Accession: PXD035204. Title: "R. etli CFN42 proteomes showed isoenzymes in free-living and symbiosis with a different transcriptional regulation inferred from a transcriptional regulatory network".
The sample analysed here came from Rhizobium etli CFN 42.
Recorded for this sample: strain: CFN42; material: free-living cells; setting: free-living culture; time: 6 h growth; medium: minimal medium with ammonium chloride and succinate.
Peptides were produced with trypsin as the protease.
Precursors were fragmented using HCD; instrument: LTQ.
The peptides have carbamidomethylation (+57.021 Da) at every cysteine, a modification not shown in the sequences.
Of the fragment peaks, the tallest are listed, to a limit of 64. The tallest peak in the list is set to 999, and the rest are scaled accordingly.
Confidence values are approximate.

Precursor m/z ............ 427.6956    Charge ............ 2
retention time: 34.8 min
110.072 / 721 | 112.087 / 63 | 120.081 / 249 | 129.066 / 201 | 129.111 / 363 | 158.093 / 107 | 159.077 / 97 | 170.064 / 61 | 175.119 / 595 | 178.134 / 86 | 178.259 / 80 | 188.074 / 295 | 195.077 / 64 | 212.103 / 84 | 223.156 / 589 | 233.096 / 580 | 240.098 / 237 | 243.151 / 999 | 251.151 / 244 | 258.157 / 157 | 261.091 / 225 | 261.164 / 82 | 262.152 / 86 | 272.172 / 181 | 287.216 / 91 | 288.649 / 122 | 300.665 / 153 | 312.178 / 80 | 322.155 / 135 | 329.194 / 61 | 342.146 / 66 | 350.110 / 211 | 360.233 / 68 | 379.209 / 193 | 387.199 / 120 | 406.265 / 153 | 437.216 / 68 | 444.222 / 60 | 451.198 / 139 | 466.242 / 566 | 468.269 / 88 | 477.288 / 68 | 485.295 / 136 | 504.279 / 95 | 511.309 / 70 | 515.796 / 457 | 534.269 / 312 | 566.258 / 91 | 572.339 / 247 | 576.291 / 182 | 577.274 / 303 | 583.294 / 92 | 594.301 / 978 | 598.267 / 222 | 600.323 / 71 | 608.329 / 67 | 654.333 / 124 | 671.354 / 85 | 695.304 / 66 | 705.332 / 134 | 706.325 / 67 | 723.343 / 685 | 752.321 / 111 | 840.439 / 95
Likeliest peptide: MEQSGFR
Assignment confidence: 98%
Lower-ranked matches: none in contention
Modified residues: none
Monoisotopic mass: 853.3752 Da
Matched intensity: 37%
Cleavages seen: 5 of 6
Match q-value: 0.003
Protein's organism: Rhizobium etli
Neutral mass: 853.377 Da
Order not fixed by the main ion series: G5-F6
Explained peaks:
175.119	y1
379.209	y3
466.242	y4
594.301	y5
723.343	y6
261.091	b2
158.093	y1-NH3
576.291	y5-H2O
577.274	y5-NH3
288.649	y5-H2O^2
705.332	y6-H2O
233.096	a2
112.087	Imm-R-NH3
120.081	Imm-F